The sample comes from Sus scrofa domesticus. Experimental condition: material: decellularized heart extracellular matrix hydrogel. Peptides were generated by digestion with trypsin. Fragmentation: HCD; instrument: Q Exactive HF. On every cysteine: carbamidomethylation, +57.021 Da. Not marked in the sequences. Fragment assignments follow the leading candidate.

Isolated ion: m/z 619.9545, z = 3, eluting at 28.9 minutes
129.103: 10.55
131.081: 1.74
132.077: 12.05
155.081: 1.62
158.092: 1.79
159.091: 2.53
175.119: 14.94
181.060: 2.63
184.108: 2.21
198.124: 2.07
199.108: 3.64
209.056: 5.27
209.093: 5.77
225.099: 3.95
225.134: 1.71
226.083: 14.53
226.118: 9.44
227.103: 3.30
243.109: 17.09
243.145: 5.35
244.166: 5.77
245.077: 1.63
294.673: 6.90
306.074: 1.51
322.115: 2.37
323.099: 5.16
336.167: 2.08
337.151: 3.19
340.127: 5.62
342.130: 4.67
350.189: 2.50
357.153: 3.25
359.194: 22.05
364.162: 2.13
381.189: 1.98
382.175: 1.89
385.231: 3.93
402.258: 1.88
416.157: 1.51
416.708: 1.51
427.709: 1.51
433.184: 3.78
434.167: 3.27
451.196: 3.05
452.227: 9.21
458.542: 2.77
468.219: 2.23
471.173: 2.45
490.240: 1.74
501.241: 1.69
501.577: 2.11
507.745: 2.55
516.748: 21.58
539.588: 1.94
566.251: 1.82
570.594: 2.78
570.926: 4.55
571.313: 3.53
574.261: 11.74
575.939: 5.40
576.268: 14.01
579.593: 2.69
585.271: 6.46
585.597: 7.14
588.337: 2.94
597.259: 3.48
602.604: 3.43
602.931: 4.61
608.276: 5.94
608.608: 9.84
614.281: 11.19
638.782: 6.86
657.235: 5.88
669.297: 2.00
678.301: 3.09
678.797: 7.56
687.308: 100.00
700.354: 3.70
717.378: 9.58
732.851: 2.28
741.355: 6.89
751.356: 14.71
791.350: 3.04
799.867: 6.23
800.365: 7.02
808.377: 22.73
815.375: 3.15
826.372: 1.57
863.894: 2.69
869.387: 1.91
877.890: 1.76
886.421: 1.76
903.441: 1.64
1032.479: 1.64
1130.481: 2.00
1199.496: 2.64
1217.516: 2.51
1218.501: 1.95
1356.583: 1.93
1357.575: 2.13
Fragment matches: y1 +R 175.119 | y3 +AR 402.258 | y4 +W 588.337 | y4++ 294.673 | y5 +E 717.378 | y5++ 359.194 | y6++ +D 416.708 | y7 +A 903.441 | y7++ 452.227 | y8 +E 1032.479 | y8++ 516.748 | y9++ +D 574.261 | y10++ +E 638.782 | y11++ +P 687.308 | y12++ +K 751.356 | y12+++ 501.241 | y13++ +N 808.377 | b2 +NQ 243.109 | b3 +N 357.153 | b7 826.372 | y1-NH3 158.092 | y3-NH3 385.231 | y4-NH3 571.313 | y5-NH3 700.354 | y5-H2O++ 350.189 | y6-NH3 815.375 | y7-NH3 886.421 | y8-H2O++ 507.745 | y9-NH3 1130.481 | y11-NH3 1356.583 | y11-H2O++ 678.301 | y11-NH3++ 678.797 | y13-NH3++ 799.867 | y14-NH3++ 863.894 | b2-H2O 225.099 | b2-NH3 226.083 | b3-NH3 340.127 | b4-NH3 468.219 | prec-NH3+++ 614.281 | internal PE-CO 199.108 | internal PE-H2O 209.093 | internal PE 227.103 | internal NK 243.145 | internal ED 245.077 | internal PED 342.130 | internal PEDE 471.173 | internal PEDEAD 657.235 | imm(W) 159.091 | y12+++ M+1 501.577 | y13-NH3++ M+1 800.365
Peptide matches: {"NQNKPEDEADEWARR": "99%"}
Modifications: none | Molecular formula: C76H116N26O29 | Calculated monoisotopic mass: 1856.8402 Da | Precursor mass error: +0.8 ppm | Share of listed intensity explained: 67% | Backbone bonds with an ion: 12 of 14 | Observed mass: 1856.842 Da | Residues the ladder does not order: N1-Q2, A13-R14